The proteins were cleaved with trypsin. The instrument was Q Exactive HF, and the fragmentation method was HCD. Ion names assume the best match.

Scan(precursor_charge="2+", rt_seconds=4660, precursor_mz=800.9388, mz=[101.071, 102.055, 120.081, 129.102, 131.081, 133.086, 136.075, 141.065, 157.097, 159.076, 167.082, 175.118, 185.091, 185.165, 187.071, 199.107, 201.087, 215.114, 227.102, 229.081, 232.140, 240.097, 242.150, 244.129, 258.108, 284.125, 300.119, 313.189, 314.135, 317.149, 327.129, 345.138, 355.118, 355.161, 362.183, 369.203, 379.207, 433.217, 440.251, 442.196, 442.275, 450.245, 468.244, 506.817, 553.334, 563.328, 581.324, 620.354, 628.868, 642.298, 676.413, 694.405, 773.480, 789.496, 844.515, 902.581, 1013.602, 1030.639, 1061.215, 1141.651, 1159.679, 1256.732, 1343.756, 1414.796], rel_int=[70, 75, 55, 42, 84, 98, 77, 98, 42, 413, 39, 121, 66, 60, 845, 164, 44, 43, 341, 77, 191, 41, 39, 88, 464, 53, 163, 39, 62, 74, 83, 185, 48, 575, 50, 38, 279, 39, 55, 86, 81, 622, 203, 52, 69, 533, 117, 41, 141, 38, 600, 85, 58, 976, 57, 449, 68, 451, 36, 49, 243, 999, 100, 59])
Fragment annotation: 175.118 y1 +R, 232.140 y2 +G, 379.207 y3 +F, 450.245 y4 +A, 563.328 y5 +L, 676.413 y6 +L, 789.496 y7 +L, 902.581 y8 +I, 1030.639 y9 +Q, 1159.679 y10 +E, 1256.732 y11 +P, 628.868 y11^2, 1343.756 y12 +S, 1414.796 y13 +A, 187.071 b2 +GE, 258.108 b3 +A, 345.138 b4 +S, 442.196 b5 +P, 215.114 y2-NH3, 362.183 y3-NH3, 433.217 y4-NH3, 1013.602 y9-NH3, 620.354 y11-NH3^2, 240.097 b3-H2O, 327.129 b4-H2O, 159.076 a2, 157.097 int(SP-CO), 167.082 int(SP-H2O), 185.091 int(SP), 199.107 int(PE-CO), 201.087 int(EA), 227.102 int(PE), 242.150 int(QI), 314.135 int(SPE), 355.161 int(PEQ), 468.244 int(PEQI), 581.324 int(PEQIL), 101.071 immonium Q, 102.055 immonium E, 120.081 immonium F
Best hit: GEASPEQILLLAFGR (secure, 99%)
Modified residues: none; Elemental formula: C72H117N19O22; Calculated mass: 1599.8621 Da; Precursor mass error: +0.6 ppm; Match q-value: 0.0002; Observed mass: 1599.863 Da; Stretches of unproven order: G1-E2